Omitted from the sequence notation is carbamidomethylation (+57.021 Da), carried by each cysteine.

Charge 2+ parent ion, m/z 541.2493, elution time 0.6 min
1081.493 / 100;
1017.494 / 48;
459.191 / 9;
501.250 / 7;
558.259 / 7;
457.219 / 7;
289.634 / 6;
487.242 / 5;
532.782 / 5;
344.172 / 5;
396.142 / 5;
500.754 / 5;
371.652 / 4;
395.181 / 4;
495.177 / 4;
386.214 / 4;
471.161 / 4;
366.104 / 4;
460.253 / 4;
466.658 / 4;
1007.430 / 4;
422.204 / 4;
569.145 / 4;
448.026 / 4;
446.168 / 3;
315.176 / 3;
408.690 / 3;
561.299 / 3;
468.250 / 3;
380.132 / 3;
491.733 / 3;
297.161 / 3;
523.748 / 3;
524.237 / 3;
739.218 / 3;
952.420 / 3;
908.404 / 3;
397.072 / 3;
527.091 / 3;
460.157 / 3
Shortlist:
1) RGENTM(ox)TEK	probable
Modifications: oxidation on M6; Elemental formula: C41H72N14O18S; Error: -2.7 ppm; Matched intensity: 42%; Bond coverage: 2 of 8
Peak labels:
1081.493 / 100 parent;
1017.494 / 48 n/a;
459.191 / 9 b8-H2O 2+;
501.250 / 7 n/a;
558.259 / 7 b5;
457.219 / 7 b4;
289.634 / 6 n/a;
487.242 / 5 n/a;
532.782 / 5 n/a;
344.172 / 5 n/a;
396.142 / 5 n/a;
500.754 / 5 n/a;
371.652 / 4 n/a;
395.181 / 4 n/a;
495.177 / 4 n/a;
386.214 / 4 n/a;
471.161 / 4 n/a;
366.104 / 4 n/a;
460.253 / 4 n/a;
466.658 / 4 n/a;
1007.430 / 4 n/a;
422.204 / 4 n/a;
569.145 / 4 n/a;
448.026 / 4 n/a;
446.168 / 3 n/a;
315.176 / 3 a3;
408.690 / 3 n/a;
561.299 / 3 n/a;
468.250 / 3 n/a;
380.132 / 3 n/a;
491.733 / 3 n/a;
297.161 / 3 n/a;
523.748 / 3 n/a;
524.237 / 3 y4;
739.218 / 3 n/a;
952.420 / 3 n/a;
908.404 / 3 n/a;
397.072 / 3 n/a;
527.091 / 3 n/a;
460.157 / 3 n/a

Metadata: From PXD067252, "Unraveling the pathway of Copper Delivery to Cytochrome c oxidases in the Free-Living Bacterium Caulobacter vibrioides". Organism: Caulobacter vibrioides NA1000. Conditions of this sample: strain: NA1000; material: whole cells. The digest was prepared with trypsin. Instrument for these spectra: timsTOF Pro.